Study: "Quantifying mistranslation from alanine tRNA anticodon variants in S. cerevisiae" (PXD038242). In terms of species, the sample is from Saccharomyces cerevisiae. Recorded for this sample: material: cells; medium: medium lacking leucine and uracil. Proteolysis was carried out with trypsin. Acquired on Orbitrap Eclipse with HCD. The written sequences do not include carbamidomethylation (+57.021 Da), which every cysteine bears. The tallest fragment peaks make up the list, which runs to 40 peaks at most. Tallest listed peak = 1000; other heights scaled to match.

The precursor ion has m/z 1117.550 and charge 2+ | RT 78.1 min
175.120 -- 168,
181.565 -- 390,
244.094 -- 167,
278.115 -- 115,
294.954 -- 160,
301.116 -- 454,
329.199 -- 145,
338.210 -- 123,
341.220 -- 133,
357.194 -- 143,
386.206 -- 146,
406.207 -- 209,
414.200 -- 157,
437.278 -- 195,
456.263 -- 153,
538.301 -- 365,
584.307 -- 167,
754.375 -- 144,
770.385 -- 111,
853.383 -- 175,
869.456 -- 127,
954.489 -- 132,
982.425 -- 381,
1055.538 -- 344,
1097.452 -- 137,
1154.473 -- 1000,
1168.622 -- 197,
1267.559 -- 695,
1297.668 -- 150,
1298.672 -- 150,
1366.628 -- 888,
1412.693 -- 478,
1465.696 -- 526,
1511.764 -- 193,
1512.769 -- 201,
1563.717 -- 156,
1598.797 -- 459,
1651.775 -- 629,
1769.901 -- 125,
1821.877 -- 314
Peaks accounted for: {"y12": 1412.693, "y14": 1598.797, "y4": 538.301, "y9": 1055.538, "y13 M+1": 1512.769, "y10": 1168.622, "y13": 1511.764, "y1": 175.120, "y11 M+1": 1298.672, "y11": 1297.668, "y6": 754.375, "y8": 954.489, "b2": 278.115}
Leading candidate: YNSTK[Acetyl]SVDELTSLTDYVTR [very strong]
Modified residues: acetylation on K5 | Formula: C96H152N24O37 | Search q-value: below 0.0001 | Precursor neutral mass: 2233.085 Da | Order not shown by the fragments: Y1-N2, S3-K5, S12-L13, T14-D15, Y16-T18